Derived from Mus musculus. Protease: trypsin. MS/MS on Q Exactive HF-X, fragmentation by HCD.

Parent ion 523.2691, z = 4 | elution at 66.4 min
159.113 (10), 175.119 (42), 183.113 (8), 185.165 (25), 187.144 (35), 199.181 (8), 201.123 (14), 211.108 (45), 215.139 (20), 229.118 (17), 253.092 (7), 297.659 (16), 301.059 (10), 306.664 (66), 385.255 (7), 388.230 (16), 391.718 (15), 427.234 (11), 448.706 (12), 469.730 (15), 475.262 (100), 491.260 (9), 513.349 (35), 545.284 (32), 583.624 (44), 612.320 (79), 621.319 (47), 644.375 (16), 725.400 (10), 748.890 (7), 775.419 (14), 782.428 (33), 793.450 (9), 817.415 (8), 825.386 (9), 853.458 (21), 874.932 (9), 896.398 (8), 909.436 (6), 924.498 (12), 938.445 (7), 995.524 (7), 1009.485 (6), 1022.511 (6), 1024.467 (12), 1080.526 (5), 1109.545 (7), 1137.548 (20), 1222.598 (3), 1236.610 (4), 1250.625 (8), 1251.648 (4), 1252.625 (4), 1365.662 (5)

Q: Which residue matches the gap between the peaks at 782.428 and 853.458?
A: The observed gap, 71.030, agrees with the residue mass of alanine (A), 71.037.

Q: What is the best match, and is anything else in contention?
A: (+42.01)-SVIDHVRDMAAAGLHSNVR
Assignment confidence: secure

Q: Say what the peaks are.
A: y1 = 175.12, y3 = 388.23, y4 = 475.26, y5 = 612.32, y5^2 = 306.66, y6 = 725.40, y7 = 782.43, y7^2 = 391.72, y8 = 853.46, y8^2 = 427.23, y9 = 924.50, y14^2 = 748.89, y15^2 = 817.42, y15^3 = 545.28, y16^2 = 874.93, y16^3 = 583.62, y17^3 = 621.32, b2 = 229.12, b13 = 1365.66, y5-18^2 = 297.66, y11-17 = 1109.55, b2-18 = 211.11, a2 = 201.12, internal DH = 253.09

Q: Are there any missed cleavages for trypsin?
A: Uncut after R7; total 1.